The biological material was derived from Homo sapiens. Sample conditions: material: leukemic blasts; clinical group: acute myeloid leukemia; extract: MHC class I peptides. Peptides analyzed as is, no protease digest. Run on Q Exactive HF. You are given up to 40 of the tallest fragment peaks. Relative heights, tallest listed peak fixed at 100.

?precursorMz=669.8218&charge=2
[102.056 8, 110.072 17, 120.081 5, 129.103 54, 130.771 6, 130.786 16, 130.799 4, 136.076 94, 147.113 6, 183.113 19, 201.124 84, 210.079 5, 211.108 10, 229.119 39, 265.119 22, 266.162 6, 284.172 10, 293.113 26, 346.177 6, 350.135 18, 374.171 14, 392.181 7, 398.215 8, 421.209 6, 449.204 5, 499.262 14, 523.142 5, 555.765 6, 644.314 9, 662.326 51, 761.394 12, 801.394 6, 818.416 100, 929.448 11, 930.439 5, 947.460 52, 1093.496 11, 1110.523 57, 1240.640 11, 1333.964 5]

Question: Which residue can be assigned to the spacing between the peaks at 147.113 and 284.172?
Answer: The observed gap, 137.059, agrees with the residue mass of histidine (H), 137.059.

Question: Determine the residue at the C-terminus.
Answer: That is lysine (K).

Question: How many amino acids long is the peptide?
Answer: The peptide has 11 residues.

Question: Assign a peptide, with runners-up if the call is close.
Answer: {"EVYEGVYTNHK": "99%"}

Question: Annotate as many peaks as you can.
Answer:
ion	m/z
a1	102.056
immonium H	110.072
y1-H2O	129.103
immonium Y	136.076
y1	147.113
a2	201.124
b2-H2O	211.108
b2	229.119
int. YT	265.119
y2-H2O	266.162
y2	284.172
int. YE	293.113
int. YEG	350.135
b3-H2O	374.171
b3	392.181
y3	398.215
int. GVYT	421.209
int. VYEG	449.204
y4	499.262
y9++	555.765
y5-H2O	644.314
y5	662.326
y6	761.394
y7-NH3	801.394
y7	818.416
y8-H2O	929.448
y8-NH3	930.439
y8	947.460
y9-NH3	1093.496
y9	1110.523

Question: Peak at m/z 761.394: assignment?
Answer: m/z 761.394, ion y6, the last 6 residues (VYTNHK), charge 1+.